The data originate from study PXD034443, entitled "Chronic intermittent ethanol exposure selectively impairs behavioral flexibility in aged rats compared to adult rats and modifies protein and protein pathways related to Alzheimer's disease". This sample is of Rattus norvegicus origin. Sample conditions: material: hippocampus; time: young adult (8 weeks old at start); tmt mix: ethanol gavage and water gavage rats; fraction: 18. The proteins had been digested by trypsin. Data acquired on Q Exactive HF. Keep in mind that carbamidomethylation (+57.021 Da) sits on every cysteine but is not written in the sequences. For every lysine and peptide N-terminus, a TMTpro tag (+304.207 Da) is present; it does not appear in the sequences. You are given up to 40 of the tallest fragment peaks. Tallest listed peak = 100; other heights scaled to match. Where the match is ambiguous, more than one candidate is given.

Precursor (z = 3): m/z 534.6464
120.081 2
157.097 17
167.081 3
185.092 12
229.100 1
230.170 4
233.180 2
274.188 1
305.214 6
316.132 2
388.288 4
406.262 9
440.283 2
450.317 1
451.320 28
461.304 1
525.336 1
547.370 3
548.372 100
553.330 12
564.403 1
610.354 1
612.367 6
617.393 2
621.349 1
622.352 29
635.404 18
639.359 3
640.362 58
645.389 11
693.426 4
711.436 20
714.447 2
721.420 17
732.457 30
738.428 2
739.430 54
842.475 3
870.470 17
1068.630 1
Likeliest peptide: TFSVMPSPK
Estimated confidence: very high
Formula: C61[13C]14H122N12[15N]4O19S
Calculated monoisotopic mass: 1600.9144 Da
Error: +1.9 ppm
Explained intensity: 91%
Bond coverage: 8 of 8
Observed mass: 1600.917 Da
Termini: one end was not made by the enzyme
Fragment matches:
548.37 → y2
640.36 → b3
739.43 → b4
732.46 → y4
622.35 → b3-H2O
451.32 → y1
711.44 → a4
635.40 → y3
721.42 → b4-H2O
870.47 → b5
157.10 → internal PS-CO
185.09 → internal PS
553.33 → b2
406.26 → b1
305.21 → cleaved tag
612.37 → a3
842.48 → a5
167.08 → internal PS-H2O
120.08 → immonium F
714.45 → y4-H2O
617.39 → y3-H2O
316.13 → internal MPS
525.34 → a2
229.10 → internal MP